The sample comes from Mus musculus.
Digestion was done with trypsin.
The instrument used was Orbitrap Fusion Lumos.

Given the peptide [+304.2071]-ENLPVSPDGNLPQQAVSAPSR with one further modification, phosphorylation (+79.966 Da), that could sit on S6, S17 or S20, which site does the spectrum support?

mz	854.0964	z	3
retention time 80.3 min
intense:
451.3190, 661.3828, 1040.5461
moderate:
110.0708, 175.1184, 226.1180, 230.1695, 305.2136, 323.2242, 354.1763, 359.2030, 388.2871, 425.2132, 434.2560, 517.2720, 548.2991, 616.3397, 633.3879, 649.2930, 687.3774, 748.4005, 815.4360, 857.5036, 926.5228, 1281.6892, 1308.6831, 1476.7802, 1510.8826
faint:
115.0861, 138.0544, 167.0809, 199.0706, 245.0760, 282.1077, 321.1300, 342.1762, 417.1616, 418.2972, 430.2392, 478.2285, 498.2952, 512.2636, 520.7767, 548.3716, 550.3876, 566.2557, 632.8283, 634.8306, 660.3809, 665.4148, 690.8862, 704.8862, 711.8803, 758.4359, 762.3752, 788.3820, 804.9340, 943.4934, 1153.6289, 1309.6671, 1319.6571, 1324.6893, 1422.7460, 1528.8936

Ion evidence (y5 at 517.2720, y8 at 815.4360 and y10 at 1040.5461) fits S6, not S17. Localization to S6 is in line with y3 at 359.2030, y5 at 517.2720 and y10 at 1040.5461; localization to S20 is not. Assigned site S6: [+304.2071]-ENLPVS[+79.9663]PDGNLPQQAVSAPSR.

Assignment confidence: secure, 99%
Fragment assignments: [(1040.5461, "y10"), (661.3828, "b3"), (548.2991, "b2"), (517.2720, "y5"), (359.2030, "y3"), (633.3879, "a3"), (815.4360, "y8"), (926.5228, "b6-H3PO4"), (305.2136, "cleaved tag"), (175.1184, "y1"), (687.3774, "y7"), (354.1763, "PQQ internal"), (226.1180, "PQ internal"), (857.5036, "b5"), (434.2560, "b1"), (616.3397, "y6"), (425.2132, "PQQA internal"), (430.2392, "y4"), (943.4934, "y9"), (758.4359, "b4"), (520.7767, "y10^2"), (1153.6289, "y11"), (1309.6671, "b10-H3PO4"), (342.1762, "y3-NH3"), (1324.6893, "y13"), (1422.7460, "b11-H3PO4"), (512.2636, "y10-NH3^2")]